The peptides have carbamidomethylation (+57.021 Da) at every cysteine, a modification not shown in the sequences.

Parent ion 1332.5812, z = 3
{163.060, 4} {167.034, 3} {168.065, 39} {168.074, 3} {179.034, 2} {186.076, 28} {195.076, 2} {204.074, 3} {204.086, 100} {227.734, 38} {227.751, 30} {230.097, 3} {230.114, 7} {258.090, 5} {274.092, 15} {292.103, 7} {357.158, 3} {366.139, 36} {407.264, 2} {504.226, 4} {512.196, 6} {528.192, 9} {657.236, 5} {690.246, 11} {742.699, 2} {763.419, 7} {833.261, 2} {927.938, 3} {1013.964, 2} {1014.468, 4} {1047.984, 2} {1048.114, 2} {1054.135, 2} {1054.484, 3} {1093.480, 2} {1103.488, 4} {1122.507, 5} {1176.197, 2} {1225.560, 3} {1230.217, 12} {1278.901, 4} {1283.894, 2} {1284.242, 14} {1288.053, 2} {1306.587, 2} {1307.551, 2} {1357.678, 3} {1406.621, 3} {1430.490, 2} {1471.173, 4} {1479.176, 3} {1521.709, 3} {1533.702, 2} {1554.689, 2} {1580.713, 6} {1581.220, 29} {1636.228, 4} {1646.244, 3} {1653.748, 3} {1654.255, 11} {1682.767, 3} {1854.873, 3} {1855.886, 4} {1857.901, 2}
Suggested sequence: no peptide assigned
Measured neutral mass: 3994.722 Da

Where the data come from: Proteolytic enzyme: trypsin. Fragmentation type: HCD.